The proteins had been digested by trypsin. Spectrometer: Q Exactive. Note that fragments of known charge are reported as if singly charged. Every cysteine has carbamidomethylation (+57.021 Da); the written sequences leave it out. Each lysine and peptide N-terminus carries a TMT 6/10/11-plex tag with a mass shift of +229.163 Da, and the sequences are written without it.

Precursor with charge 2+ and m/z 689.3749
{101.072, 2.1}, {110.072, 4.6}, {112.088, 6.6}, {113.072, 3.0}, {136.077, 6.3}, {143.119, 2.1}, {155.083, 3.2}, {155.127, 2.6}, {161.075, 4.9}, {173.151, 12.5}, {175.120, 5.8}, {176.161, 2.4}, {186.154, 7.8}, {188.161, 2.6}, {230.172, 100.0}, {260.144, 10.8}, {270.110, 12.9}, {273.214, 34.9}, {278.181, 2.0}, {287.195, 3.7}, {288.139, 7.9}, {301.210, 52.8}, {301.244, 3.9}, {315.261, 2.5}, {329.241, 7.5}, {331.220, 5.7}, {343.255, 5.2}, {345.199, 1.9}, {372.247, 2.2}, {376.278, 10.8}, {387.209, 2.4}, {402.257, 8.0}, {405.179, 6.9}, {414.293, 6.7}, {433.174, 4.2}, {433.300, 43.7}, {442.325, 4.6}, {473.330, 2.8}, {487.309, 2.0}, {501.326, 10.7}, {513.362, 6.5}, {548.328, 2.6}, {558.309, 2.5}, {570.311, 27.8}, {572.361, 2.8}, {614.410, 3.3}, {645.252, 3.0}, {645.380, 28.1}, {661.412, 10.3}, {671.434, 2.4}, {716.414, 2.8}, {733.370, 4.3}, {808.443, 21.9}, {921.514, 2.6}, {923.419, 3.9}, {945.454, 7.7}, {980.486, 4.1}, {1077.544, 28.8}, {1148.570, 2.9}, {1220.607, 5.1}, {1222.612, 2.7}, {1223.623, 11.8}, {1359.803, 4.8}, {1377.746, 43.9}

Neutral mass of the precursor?
M = (m/z − 1.00728) × 2 = 1376.735 Da.

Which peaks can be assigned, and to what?
y1 = 376.278 | y2 = 433.300 | y3 = 548.328 | y4 = 645.380 | y5 = 808.443 | y7 = 980.486 | y8 = 1077.544 | b1 = 301.210 | b4 = 570.311 | b5 = 733.370 | b7 = 945.454 | a1 = 273.214 | precursor = 1377.746 | internal PG = 155.083 | internal PGD = 270.110 | internal PGDY = 433.174 | internal PGDYPD = 645.252 | imm(Y) = 136.077 | tag ion = 230.172

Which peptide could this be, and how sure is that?
#1 APGDYPDGK	99%

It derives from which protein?
3-Demethylubiquinone-9 3-methyltransferase (H16_A1649, Q0KB40), residues 37 to 45.

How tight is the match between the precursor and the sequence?
Calculated m/z: 689.3744; error: +0.8 ppm.

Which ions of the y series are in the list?
y1, y2, y3, y4, y5, y7 and y8.

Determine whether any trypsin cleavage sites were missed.
Zero missed sites.